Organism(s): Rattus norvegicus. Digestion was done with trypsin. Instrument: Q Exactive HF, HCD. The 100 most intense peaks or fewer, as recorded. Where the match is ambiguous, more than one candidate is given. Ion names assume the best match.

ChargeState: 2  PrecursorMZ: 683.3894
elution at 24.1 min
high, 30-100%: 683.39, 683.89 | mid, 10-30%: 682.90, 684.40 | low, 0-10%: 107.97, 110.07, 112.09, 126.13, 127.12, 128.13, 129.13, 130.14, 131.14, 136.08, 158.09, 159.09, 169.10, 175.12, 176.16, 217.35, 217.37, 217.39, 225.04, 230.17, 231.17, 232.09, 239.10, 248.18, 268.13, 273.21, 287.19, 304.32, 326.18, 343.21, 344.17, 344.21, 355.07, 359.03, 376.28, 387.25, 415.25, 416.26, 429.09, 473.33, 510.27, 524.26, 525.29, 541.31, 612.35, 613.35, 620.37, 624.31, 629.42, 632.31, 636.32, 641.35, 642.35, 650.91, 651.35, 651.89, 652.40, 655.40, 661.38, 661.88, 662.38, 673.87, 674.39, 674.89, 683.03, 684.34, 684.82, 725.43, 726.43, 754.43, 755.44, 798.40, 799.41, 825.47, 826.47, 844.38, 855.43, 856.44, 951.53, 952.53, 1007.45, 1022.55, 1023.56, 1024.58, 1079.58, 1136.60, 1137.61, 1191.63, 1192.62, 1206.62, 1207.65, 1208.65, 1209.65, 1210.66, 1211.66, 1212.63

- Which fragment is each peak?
  112.09 is imm R-NH3, 126.13 is tag reporter, 127.12 is tag reporter, 128.13 is tag reporter, 129.13 is tag reporter, 130.14 is tag reporter, 131.14 is tag reporter, 158.09 is y1-NH3, 175.12 is y1, 230.17 is intact tag, 231.17 is intact tag M+1, 287.19 is b1, 326.18 is y3-NH3, 343.21 is y3, 344.21 is b2, 387.25 is a3, 415.25 is b3, 416.26 is b3 M+1, 541.31 is y5, 612.35 is y6, 613.35 is a5, 641.35 is b5, 642.35 is b5 M+1, 674.39 is p-H2O++, 674.89 is p-H2O++ M+1, 683.39 is p++, 683.89 is p++ M+1, 725.43 is y7, 726.43 is a6, 754.43 is b6, 825.47 is b7, 826.47 is b7 M+1, 951.53 is y9, 952.53 is y9 M+1, 1022.55 is y10, 1023.56 is b9, 1079.58 is y11

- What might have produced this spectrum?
  (+229.16)-GGAPELAPTPAR
Match confidence: very high
Alternatives: none

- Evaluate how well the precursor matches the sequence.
  theoretical_mz=683.3880; error=+2.0 ppm.

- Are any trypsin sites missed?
  It has none.